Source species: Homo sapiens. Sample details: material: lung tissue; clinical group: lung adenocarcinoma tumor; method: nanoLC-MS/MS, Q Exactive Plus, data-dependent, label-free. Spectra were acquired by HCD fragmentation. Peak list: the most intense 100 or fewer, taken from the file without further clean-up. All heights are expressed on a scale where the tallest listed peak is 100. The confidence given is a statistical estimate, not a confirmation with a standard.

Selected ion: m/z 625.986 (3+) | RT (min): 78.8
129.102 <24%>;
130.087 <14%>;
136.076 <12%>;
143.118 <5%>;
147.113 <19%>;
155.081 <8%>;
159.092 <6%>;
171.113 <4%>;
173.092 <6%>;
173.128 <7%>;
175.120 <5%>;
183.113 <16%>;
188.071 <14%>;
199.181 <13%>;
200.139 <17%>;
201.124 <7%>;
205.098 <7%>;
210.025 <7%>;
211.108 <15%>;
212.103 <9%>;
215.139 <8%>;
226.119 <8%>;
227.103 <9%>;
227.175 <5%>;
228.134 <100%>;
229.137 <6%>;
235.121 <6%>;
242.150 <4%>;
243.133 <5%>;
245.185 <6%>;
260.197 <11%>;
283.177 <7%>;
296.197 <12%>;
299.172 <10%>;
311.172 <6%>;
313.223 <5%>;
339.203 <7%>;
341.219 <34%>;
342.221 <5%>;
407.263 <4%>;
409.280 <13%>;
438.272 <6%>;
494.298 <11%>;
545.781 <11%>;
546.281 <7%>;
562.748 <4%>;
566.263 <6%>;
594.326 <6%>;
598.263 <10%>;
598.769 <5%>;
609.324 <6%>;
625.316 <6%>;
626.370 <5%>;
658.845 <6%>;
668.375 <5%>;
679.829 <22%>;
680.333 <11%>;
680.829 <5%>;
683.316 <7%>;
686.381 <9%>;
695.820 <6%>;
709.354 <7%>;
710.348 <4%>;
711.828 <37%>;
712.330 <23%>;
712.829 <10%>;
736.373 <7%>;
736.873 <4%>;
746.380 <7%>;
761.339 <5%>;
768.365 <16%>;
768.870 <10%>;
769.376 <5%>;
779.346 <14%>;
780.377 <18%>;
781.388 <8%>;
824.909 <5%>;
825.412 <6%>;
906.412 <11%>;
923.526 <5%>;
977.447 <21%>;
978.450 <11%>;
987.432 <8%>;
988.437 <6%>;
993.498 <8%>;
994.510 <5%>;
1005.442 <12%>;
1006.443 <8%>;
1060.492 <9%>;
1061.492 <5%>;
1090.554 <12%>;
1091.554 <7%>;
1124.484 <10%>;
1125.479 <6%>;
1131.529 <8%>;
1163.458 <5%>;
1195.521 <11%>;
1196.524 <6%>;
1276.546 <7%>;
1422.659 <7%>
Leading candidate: LNLIGGLAM(+15.99)AC(+57.02)HDSFLK 99%
PTMs: oxidation on M9 and carbamidomethylation on C11
Theoretical neutral mass: 1874.9383 Da
Share of listed intensity explained: 61%
Bond coverage: 14 of 16
From protein: Protein S100-A11 (S100A11, P31949)
Protein's organism: Homo sapiens
Order not shown by the fragments: L1-N2, G6-L7
Peak annotations:
y1-H2O	129.102
y1-NH3	130.087
internal-IG-CO	143.118
y1	147.113
internal-IG	171.113
internal-LI-CO	199.181
a2	200.139
b2-NH3	211.108
internal-LI	227.175
b2	228.134
b2 13C	229.137
internal-GLA	242.150
y2	260.197
internal-GGLA	299.172
a3	313.223
b3	341.219
b3 13C	342.221
y3	407.263
y4	494.298
y9^2	562.748
y10-CH4SO^2	566.263
y10^2	598.263
y10^2 13C	598.769
y5	609.324
y13-CH4SO^2	679.829
y13-CH4SO^2 13C	680.333
y13-CH4SO^2 13C2	680.829
y12^2	683.316
y13^2	711.828
y13^2 13C	712.330
y13^2 13C2	712.829
y14-CH4SO^2	736.373
y14-CH4SO^2 13C	736.873
y6	746.380
y14^2	768.365
y14^2 13C	768.870
y14^2 13C2	769.376
y15^2	824.909
y15^2 13C	825.412
y7	906.412
y8	977.447
y8 13C	978.450
y9-CH4SO	1060.492
y9-CH4SO 13C	1061.492
y9	1124.484
y9 13C	1125.479
y10-CH4SO	1131.529
y10	1195.521
y10 13C	1196.524
y13	1422.659